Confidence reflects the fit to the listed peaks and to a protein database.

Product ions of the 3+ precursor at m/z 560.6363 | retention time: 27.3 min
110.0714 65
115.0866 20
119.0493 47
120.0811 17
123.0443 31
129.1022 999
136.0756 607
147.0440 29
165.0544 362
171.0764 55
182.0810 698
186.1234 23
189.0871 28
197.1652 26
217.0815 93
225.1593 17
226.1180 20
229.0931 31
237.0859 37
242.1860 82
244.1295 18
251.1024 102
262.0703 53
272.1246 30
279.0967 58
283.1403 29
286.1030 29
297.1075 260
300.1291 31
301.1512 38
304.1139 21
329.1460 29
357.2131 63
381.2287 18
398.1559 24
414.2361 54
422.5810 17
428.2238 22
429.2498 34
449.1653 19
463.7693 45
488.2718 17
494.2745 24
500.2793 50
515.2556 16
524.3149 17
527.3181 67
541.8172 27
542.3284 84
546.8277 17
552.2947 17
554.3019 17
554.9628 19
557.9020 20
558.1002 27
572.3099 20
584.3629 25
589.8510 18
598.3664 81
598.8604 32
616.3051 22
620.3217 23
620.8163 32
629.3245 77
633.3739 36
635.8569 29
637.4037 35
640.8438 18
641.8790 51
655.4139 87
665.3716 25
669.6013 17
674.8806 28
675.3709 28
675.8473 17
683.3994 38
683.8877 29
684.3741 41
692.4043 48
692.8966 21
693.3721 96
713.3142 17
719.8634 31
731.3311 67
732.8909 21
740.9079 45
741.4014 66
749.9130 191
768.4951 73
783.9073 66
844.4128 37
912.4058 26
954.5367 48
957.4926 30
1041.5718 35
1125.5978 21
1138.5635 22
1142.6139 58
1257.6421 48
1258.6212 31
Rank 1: IKDGKLIKNNASTDY (99%)
Mods: none
Chemical formula: C73H122N20O25
Bonds covered: 11 of 14
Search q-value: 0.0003
Species: Homo sapiens
Order not shown by the fragments: K8-A11
Fragment assignments: 136.08: Imm-Y; 171.08: int(ST-H2O); 182.08: y1; 186.12: int(GK); 189.09: int(ST); 217.08: int(TD); 225.16: b2-NH3; 229.09: int(NN); 242.19: b2; 244.13: int(KD); 279.10: y2-H2O; 286.10: int(STD-H2O); 297.11: y2; 300.13: int(NNA); 301.15: int(KDG); 304.11: int(STD); 357.21: b3; 398.16: y3; 414.24: b4; 428.22: int(KNNA); 524.31: b5-H2O; 542.33: b5; 554.96: prec-NH3 3+; 589.85: b11-NH3 2+; 598.37: b11 2+; 637.40: b6-H2O; 641.88: b12 2+; 655.41: b6; 683.40: b13-H2O 2+; 683.89: b13-NH3 2+; 692.40: b13 2+; 719.86: y13 2+; 740.91: b14-H2O 2+; 741.40: b14-NH3 2+; 749.91: b14 2+; 768.50: b7; 783.91: y14 2+; 912.41: y8; 1138.56: y10

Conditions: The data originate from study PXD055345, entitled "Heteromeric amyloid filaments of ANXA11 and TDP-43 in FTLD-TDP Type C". Species of origin: Homo sapiens. The enzyme used for digestion was chymotrypsin. Fragmentation was carried out by HCD, with Q Exactive Plus as the instrument.